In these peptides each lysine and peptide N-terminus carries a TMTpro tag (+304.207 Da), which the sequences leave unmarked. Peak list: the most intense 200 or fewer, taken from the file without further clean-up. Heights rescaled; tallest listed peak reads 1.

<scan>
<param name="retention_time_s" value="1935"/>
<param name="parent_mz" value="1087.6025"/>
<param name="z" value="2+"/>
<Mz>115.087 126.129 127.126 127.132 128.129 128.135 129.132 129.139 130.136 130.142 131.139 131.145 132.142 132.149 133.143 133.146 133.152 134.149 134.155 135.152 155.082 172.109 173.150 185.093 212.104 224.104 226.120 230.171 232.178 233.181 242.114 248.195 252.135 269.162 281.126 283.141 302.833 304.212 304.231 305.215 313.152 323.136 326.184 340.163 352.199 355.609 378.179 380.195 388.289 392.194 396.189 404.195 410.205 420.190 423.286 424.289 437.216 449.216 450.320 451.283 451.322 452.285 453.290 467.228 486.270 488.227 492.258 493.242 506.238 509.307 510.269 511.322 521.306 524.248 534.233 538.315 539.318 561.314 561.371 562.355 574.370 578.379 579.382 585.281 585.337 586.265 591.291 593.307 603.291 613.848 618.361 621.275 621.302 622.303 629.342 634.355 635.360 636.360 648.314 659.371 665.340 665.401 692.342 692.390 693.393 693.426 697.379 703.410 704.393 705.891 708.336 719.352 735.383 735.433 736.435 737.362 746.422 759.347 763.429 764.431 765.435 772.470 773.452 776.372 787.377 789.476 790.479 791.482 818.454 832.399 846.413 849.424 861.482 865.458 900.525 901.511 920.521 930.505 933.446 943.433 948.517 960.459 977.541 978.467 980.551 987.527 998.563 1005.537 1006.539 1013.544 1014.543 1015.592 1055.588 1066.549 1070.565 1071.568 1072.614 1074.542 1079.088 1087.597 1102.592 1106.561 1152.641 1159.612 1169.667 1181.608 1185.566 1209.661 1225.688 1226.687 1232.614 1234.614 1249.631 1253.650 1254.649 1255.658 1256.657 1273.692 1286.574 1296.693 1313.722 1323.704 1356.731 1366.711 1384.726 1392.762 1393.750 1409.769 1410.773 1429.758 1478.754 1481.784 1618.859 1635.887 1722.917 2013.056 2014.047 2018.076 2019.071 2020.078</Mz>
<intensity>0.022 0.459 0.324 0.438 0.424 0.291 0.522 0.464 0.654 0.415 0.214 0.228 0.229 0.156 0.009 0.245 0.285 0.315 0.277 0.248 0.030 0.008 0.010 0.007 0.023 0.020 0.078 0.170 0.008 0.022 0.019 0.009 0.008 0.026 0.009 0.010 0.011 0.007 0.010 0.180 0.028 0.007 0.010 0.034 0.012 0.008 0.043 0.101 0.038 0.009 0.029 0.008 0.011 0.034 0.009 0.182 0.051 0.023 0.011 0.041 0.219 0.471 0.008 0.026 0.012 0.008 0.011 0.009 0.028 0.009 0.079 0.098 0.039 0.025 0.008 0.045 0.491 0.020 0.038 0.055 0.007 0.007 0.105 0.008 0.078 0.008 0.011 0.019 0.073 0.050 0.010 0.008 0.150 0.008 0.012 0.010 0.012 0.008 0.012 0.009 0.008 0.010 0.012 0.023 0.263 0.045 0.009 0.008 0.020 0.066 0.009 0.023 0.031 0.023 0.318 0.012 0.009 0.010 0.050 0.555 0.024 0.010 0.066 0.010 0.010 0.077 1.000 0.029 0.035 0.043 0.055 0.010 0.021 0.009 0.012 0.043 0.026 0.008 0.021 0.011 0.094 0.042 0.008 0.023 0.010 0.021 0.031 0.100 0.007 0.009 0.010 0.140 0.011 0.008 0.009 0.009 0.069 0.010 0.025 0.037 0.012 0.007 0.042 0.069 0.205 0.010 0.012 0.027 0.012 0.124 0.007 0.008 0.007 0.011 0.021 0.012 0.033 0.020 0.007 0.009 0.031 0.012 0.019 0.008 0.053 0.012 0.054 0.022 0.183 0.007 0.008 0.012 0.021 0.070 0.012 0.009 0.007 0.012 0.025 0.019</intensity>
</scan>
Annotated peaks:
451.322 → y1 +K
579.382 → y2 +Q
693.426 → y3 +N
790.479 → y4 +P
1015.592 → y6 +PQ
1072.614 → y7 +G
1169.667 → y8 +P
585.337 → y8++
1226.687 → y9 +G
613.848 → y9++
1313.722 → y10 +S
1410.773 → y11 +P
705.891 → y11++
1635.887 → y14 +PGA
818.454 → y14++
1722.917 → y15 +S
452.285 → b1 +F
539.318 → b2 +S
693.393 → b4 +PG
764.431 → b5 +A
861.482 → b6 +P
948.517 → b7 +S
1005.537 → b8 +G
1102.592 → b9 +P
1159.612 → b10 +G
1256.657 → b11 +P
1384.726 → b12 +Q
1481.784 → b13 +P
561.371 → y2-H2O
562.355 → y2-NH3
772.470 → y4-H2O
773.452 → y4-NH3
901.511 → y5-NH3
998.563 → y6-NH3
1055.588 → y7-NH3
1152.641 → y8-NH3
1209.661 → y9-NH3
1296.693 → y10-NH3
1392.762 → y11-H2O
1393.750 → y11-NH3
697.379 → y11-NH3++
1618.859 → y14-NH3
521.306 → b2-H2O
618.361 → b3-H2O
746.422 → b5-H2O
930.505 → b7-H2O
987.527 → b8-H2O
1366.711 → b12-H2O
424.289 → a1
511.322 → a2
665.401 → a4
736.435 → a5
920.521 → a7
977.541 → a8
1356.731 → a12
1079.088 → prec-NH3++
1087.597 → prec++
155.082 → int. PG
185.093 → int. SP
212.104 → int. PN
224.104 → int. SPG-H2O
226.120 → int. PQ
242.114 → int. SPG
252.135 → int. PGP
283.141 → int. GPQ
313.152 → int. SPGA
340.163 → int. QPN
380.195 → int. PGPQ
396.189 → int. PSGPG
410.205 → int. PGAPS
437.216 → int. PQPN
467.228 → int. PGAPSG
493.242 → int. PSGPGP
591.291 → int. PGPQPN
305.215 → intact tag
126.129 → reporter ion
127.126 → reporter ion
127.132 → reporter ion
128.129 → reporter ion
128.135 → reporter ion
129.132 → reporter ion
129.139 → reporter ion
130.136 → reporter ion
130.142 → reporter ion
131.139 → reporter ion
131.145 → reporter ion
132.142 → reporter ion
132.149 → reporter ion
133.143 → reporter ion
133.146 → reporter ion
133.152 → reporter ion
134.149 → reporter ion
134.155 → reporter ion
135.152 → reporter ion
453.290 → b1 iso1
765.435 → b5 iso1
791.482 → y4 iso1
1006.539 → b8 iso1
Ranking:
1. FSPGAPSGPGPQPNQK (almost certain)
Modifications: only the fixed ones
Formula: C85[13C]14H154N22[15N]4O28
Precursor error: +5.9 ppm
Matched intensity: 86%
Cleavages seen: 14 of 15
Source protein: Zyxin (Zyx, Q62523)
Protein positions: 271-286
Species: Mus musculus
Neutral mass: 2173.190 Da
Order not shown by the fragments: P3-G4

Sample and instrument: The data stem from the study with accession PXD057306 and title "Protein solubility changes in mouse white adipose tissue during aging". The biological material was derived from Mus musculus. Proteins were cut into peptides with trypsin. Instrument: Q Exactive HF (fragmentation by HCD).